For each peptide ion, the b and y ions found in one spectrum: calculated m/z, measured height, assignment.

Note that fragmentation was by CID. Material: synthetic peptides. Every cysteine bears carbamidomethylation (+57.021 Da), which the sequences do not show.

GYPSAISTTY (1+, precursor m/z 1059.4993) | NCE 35
```
405.177 ... 2.00 b_4
471.209 ... 3.00 y_4
476.214 ... 8.00 b_5
584.293 ... 6.00 y_5
589.298 ... 52.98 b_6
655.330 ... 4.00 y_6
676.330 ... 18.99 b_7
742.362 ... 6.00 y_7
777.378 ... 20.00 b_8
839.415 ... 100.00 y_8
878.425 ... 47.00 b_9
```

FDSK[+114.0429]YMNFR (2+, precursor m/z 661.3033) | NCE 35
```
263.103 ... 7.00 b_2
322.187 ... 17.00 y_2
350.135 ... 4.00 b_3
436.230 ... 30.00 y_3
486.740 ... 8.00 y_6^2
530.256 ... 100.00 y_7^2
567.271 ... 45.00 y_4
574.247 ... 17.00 b_8^2
587.769 ... 9.00 y_8^2
592.273 ... 21.00 b_4
730.334 ... 81.98 y_5
755.336 ... 16.00 b_5
886.376 ... 17.00 b_6
972.472 ... 9.00 y_6
1000.419 ... 11.00 b_7
1059.504 ... 10.00 y_7
1147.488 ... 6.00 b_8
1174.531 ... 2.00 y_8
```

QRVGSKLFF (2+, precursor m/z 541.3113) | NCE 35
```
166.086 ... 5.00 y_1
285.167 ... 9.00 b_2
313.155 ... 45.00 y_2
328.696 ... 2.00 b_6^2
384.235 ... 12.00 b_3
385.238 ... 21.00 b_7^2
426.239 ... 5.00 y_3
441.257 ... 18.01 b_4
458.772 ... 100.00 b_8^2
477.282 ... 3.00 y_8^2
528.289 ... 8.00 b_5
554.334 ... 2.00 y_4
641.366 ... 2.00 y_5
656.384 ... 37.01 b_6
698.387 ... 3.00 y_6
769.468 ... 54.98 b_7
797.456 ... 5.00 y_7
916.536 ... 4.00 b_8
```

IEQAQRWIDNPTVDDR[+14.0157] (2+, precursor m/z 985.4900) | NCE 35
```
304.162 ... 7.00 y_2
419.188 ... 1.00 y_3
619.305 ... 2.00 y_5
716.357 ... 5.00 y_6
726.389 ... 3.00 b_6
830.400 ... 77.00 y_7
864.427 ... 11.00 y_14^2
912.469 ... 1.00 b_7
928.948 ... 1.00 y_15^2
945.427 ... 4.00 y_8
1025.553 ... 2.00 b_8
1058.511 ... 2.00 y_9
1140.580 ... 100.00 b_9
1244.591 ... 4.00 y_10
1254.623 ... 8.00 b_10
1551.791 ... 2.00 b_13
1666.818 ... 24.00 b_14
1781.845 ... 12.00 b_15
```

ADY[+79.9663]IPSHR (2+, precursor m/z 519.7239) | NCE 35
```
175.119 ... 2.00 y_1
187.071 ... 1.00 b_2
312.178 ... 2.00 y_2
399.210 ... 4.00 y_3
426.692 ... 24.00 y_6^2
430.101 ... 58.98 b_3
484.205 ... 9.00 y_7^2
496.263 ... 100.00 y_4
543.185 ... 21.00 b_4
609.347 ... 11.00 y_5
640.238 ... 2.00 b_5
852.376 ... 8.00 y_6
864.329 ... 2.00 b_7
```

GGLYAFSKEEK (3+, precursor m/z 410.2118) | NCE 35
```
228.134 ... 6.00 b_3
276.155 ... 2.00 y_2
310.666 ... 2.00 y_5^2
384.200 ... 2.00 y_6^2
391.198 ... 12.00 b_4
405.198 ... 2.00 y_3
419.719 ... 8.00 y_7^2
501.251 ... 100.00 y_8^2
557.793 ... 50.98 y_9^2
586.303 ... 2.00 y_10^2
```